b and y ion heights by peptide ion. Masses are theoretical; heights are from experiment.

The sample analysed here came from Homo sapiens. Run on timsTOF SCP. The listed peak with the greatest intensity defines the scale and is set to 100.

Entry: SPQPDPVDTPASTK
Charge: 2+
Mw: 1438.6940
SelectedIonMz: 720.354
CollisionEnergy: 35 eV
mass_to_charge: [248.160, 313.151, 335.193, 406.230, 410.203, 503.282, 525.230, 604.330, 719.357, 721.352, 818.425, 836.378, 915.478, 937.426, 1030.505, 1127.558]
height: [32, 64, 25, 4, 10, 62, 36, 57, 42, 100, 29, 45, 65, 28, 21, 49]
assignment: ["y2", "b3", "y3", "y4", "b4", "y5", "b5", "y6", "y7", "b7", "y8", "b8", "y9", "b9", "y10", "y11"]

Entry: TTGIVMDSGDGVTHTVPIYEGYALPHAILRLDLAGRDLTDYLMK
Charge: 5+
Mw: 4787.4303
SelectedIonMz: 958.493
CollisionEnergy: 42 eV
mass_to_charge: [260.124, 373.208, 472.277, 554.301, 603.317, 698.369, 718.344, 786.372, 883.459, 1066.004, 1329.725]
height: [43, 70, 56, 66, 54, 84, 42, 100, 31, 82, 83]
assignment: ["b3", "b4", "b5", "y4", "b6", "y12^2+", "b7", "b16^2+", "y7", "b21^2+", "y23^2+"]

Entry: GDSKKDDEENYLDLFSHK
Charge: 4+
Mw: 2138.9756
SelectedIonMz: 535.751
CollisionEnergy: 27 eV
mass_to_charge: [259.640, 284.172, 316.182, 371.204, 373.669, 373.695, 430.237, 438.191, 502.712, 518.272, 559.733, 568.790, 631.305, 631.356, 641.265, 697.807, 746.332, 746.383, 755.321, 755.346, 811.863, 859.467]
height: [62, 36, 35, 92, 19, 47, 34, 62, 55, 67, 97, 27, 25, 58, 72, 40, 26, 59, 100, 38, 26, 15]
assignment: ["y4^2+", "y2", "y5^2+", "y3", "b7^2+", "y6^2+", "y7^2+", "b8^2+", "b9^2+", "y4", "b10^2+", "y9^2+", "b6", "y5", "b11^2+", "b12^2+", "b7", "y6", "b13^2+", "y12^2+", "b14^2+", "y7"]

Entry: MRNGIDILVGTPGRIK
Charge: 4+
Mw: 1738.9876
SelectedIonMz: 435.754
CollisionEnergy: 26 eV
mass_to_charge: [285.690, 336.214, 364.724, 459.213, 473.319, 570.372, 572.297, 687.324, 728.441]
height: [93, 100, 100, 100, 46, 44, 51, 54, 59]
assignment: ["y5^2+", "y6^2+", "y7^2+", "b4", "y4", "y5", "b5", "b6", "y7"]

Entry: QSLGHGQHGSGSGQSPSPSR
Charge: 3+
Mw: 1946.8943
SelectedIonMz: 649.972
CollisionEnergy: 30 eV
mass_to_charge: [272.148, 329.182, 359.204, 386.203, 495.231, 543.289, 552.257, 567.258, 580.284, 620.787, 630.321, 659.798, 703.314, 708.342, 810.367, 815.401, 843.883, 866.909, 902.433, 910.425, 1046.476, 1103.508]
height: [6, 64, 76, 36, 79, 92, 73, 79, 28, 49, 28, 59, 100, 55, 33, 35, 49, 77, 23, 63, 55, 33]
assignment: ["y5^2+", "b3", "y3", "b4", "b10^2+", "y5", "y12^2+", "b12^2+", "b6", "y13^2+", "y6", "b14^2+", "b15^2+", "b7", "y17^2+", "y8", "b18^2+", "y18^2+", "y9", "y19^2+", "b11", "y12"]

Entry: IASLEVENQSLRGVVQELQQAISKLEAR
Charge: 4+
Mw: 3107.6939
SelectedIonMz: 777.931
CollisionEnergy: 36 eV
mass_to_charge: [272.160, 408.751, 444.269, 488.283, 514.287, 572.328, 613.356, 616.378, 628.870, 699.373, 703.410, 742.398, 806.954, 816.494, 856.441, 887.531, 983.534, 984.500, 1015.589, 1063.108, 1111.592, 1143.648]
height: [85, 63, 82, 46, 57, 100, 34, 54, 88, 92, 21, 50, 72, 41, 61, 76, 32, 74, 12, 57, 32, 60]
assignment: ["b3", "y7^2+", "y8^2+", "y4", "b5", "y10^2+", "b6", "y5", "y11^2+", "b13^2+", "y6", "b7", "y14^2+", "y7", "b8", "y8", "b18^2+", "b9", "y9", "y19^2+", "b20^2+", "y10"]

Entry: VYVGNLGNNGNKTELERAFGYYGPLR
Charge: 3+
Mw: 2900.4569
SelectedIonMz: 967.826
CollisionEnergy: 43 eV
mass_to_charge: [263.139, 419.229, 600.320, 931.463, 988.485, 1128.561]
height: [29, 18, 33, 63, 33, 100]
assignment: ["b2", "b4", "y10^2+", "b9", "b10", "y20^2+"]

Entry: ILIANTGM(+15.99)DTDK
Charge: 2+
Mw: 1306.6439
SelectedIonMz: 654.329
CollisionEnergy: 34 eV
mass_to_charge: [227.175, 262.140, 340.259, 363.187, 411.297, 478.214, 525.340, 625.250, 626.387, 682.271, 783.319, 897.362, 968.399, 1081.483, 1194.567]
height: [78, 68, 42, 45, 56, 56, 66, 47, 36, 86, 75, 42, 90, 100, 66]
assignment: ["b2", "y2", "b3", "y3", "b4", "y4", "b5", "y5", "b6", "y6", "y7", "y8", "y9", "y10", "y11"]

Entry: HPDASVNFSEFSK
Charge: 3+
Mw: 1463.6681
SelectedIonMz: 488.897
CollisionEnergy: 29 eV
mass_to_charge: [234.145, 235.119, 350.146, 381.213, 421.183, 508.215, 510.256, 597.288, 607.283, 721.326, 744.356, 858.399, 868.395]
height: [45, 39, 31, 100, 50, 91, 40, 64, 48, 46, 36, 28, 31]
assignment: ["y2", "b2", "b3", "y3", "b4", "b5", "y4", "y5", "b6", "b7", "y6", "y7", "b8"]

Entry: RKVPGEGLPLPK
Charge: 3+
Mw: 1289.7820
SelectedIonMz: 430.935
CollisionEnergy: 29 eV
mass_to_charge: [419.251, 454.302, 624.408, 724.410, 837.494]
height: [94, 100, 38, 86, 57]
assignment: ["b8^2+", "y4", "y6", "b7", "b8"]

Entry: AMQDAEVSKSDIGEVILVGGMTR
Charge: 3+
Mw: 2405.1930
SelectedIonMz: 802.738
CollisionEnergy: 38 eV
mass_to_charge: [276.167, 331.143, 367.205, 407.207, 423.747, 446.170, 464.229, 473.281, 480.726, 517.208, 521.250, 524.242, 581.756, 620.318, 622.855, 638.298, 646.250, 666.809, 731.330, 733.403, 745.319, 780.864, 831.448, 832.351, 837.406, 846.487, 880.982, 893.948, 943.482, 945.504, 945.555, 960.445, 981.022, 1038.536, 1047.478, 1074.598, 1102.565, 1116.548, 1131.619, 1162.505, 1275.589, 1332.610, 1359.730, 1461.653]
height: [10, 7, 17, 15, 24, 9, 41, 19, 13, 12, 92, 6, 14, 100, 18, 11, 25, 11, 57, 47, 25, 40, 12, 3, 18, 46, 13, 14, 17, 13, 16, 10, 17, 29, 9, 8, 19, 8, 5, 18, 11, 14, 7, 5]
assignment: ["y2", "b3", "y7^2+", "y3", "y8^2+", "b4", "y4", "y9^2+", "b9^2+", "b5", "y5", "b10^2+", "b11^2+", "y6", "y12^2+", "b12^2+", "b6", "b13^2+", "b14^2+", "y7", "b7", "b15^2+", "y16^2+", "b8", "b16^2+", "y8", "y17^2+", "b17^2+", "b18^2+", "y18^2+", "y9", "b9", "y19^2+", "y20^2+", "b10", "y10", "y21^2+", "b22^2+", "y11", "b11", "b12", "b13", "y13", "b14"]

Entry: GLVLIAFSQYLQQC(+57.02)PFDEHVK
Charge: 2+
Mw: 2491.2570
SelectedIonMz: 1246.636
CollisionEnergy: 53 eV
mass_to_charge: [270.181, 383.240, 383.265, 496.349, 512.283, 567.386, 714.455, 801.487, 871.431, 929.545, 1031.462, 1092.609, 1159.520, 1287.579]
height: [99, 65, 92, 49, 75, 98, 38, 71, 66, 100, 38, 42, 58, 34]
assignment: ["b3", "y3", "b4", "b5", "y4", "b6", "b7", "b8", "y7", "b9", "y8", "b10", "y9", "y10"]